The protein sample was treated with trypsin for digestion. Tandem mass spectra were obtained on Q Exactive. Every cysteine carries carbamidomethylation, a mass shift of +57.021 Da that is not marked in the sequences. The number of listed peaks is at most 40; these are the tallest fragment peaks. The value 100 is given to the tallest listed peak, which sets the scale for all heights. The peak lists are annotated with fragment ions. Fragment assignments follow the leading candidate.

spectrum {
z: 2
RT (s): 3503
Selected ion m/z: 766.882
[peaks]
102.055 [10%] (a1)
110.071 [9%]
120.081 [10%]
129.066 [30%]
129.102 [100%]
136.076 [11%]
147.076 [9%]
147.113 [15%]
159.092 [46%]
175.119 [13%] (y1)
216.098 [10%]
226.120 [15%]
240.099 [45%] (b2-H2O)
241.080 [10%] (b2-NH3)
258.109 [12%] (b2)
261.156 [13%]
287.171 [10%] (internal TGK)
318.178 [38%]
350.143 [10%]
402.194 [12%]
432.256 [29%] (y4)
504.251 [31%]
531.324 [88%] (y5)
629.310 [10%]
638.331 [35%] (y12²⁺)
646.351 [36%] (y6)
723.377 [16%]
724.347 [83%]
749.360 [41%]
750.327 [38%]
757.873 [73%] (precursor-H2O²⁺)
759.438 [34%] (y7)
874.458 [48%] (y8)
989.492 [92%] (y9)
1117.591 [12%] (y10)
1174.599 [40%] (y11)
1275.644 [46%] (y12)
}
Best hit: EQTGKDDIDVGSIR
Certainty: near certain, 99%
Modifications: none
Chemical formula: C62H105N19O26
Theoretical neutral mass: 1531.7478 Da
Bond coverage: 10 of 13
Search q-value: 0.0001
Protein match: Metacaspase (SHCRBa_190_D01_R_300, A0A059Q2Q7)
Observed mass: 1531.749 Da
Order not fixed by the main ion series: E1-Q2, G11-I13